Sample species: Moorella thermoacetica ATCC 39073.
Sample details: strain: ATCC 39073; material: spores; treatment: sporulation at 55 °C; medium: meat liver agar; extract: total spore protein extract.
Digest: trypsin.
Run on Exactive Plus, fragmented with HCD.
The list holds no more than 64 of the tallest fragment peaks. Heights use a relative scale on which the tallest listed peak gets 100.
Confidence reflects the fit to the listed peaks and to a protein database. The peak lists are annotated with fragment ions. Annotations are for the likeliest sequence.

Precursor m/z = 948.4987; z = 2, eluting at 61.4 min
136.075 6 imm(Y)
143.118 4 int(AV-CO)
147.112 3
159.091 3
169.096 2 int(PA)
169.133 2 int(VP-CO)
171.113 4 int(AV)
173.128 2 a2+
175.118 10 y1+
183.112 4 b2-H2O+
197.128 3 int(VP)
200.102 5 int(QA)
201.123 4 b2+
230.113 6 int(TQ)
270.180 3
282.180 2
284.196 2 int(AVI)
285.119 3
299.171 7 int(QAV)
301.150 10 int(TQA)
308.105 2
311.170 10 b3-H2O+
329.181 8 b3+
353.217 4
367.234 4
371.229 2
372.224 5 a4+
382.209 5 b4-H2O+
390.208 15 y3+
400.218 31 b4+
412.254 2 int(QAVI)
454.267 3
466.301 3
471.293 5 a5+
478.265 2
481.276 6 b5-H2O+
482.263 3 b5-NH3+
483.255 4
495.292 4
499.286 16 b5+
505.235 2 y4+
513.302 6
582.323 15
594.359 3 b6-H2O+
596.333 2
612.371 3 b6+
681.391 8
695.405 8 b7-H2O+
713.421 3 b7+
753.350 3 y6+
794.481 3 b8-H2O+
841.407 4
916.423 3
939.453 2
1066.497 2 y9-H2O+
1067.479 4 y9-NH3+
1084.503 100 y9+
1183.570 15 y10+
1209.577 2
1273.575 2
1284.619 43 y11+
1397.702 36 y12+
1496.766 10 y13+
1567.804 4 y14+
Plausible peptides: {"VTQAVITVPAYFTDSQR": "99%"}
Chemical formula: C85H134N22O27
Monoisotopic mass: 1894.9789 Da
Precursor mass error: +2.1 ppm
Intensity explained: 83%
Observed mass: 1894.983 Da